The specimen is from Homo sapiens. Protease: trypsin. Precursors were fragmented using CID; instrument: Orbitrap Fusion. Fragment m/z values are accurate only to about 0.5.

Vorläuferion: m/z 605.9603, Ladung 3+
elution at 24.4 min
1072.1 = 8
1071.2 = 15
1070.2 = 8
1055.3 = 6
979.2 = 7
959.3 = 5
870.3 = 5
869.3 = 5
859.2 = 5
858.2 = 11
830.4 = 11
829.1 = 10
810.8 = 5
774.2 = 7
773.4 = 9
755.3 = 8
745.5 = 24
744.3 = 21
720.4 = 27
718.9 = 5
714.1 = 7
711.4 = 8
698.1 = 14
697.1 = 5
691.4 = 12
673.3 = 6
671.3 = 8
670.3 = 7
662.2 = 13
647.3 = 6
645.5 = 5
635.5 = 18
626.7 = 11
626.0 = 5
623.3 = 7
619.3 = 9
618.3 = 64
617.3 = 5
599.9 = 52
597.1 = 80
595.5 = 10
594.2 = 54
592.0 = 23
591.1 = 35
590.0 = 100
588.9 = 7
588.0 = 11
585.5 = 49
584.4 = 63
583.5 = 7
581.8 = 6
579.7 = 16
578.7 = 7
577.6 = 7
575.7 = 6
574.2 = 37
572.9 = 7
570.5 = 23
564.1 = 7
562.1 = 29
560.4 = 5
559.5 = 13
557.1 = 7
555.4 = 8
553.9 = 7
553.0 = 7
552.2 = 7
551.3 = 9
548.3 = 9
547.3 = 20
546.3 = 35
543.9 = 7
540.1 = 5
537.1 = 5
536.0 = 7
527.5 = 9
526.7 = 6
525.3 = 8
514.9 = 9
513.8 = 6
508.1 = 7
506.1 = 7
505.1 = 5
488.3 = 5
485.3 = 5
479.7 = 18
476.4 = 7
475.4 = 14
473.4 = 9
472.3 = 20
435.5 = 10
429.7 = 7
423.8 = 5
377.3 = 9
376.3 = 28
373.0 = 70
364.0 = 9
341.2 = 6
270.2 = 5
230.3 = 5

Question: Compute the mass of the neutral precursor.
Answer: Result 1814.859 Da; calc: (m/z − 1.00728) × 3.

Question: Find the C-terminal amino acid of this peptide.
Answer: R, arginine.

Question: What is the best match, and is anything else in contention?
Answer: [TMT6plex]-ATTDPNEC[Carbamidomethyl]LIC[Carbamidomethyl]HR
ID confidence: 98%

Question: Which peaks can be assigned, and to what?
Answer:
y3 472.3
a3 475.4
b7++ 479.7
y9++ 599.9
b4 618.3
b4 isotope 619.3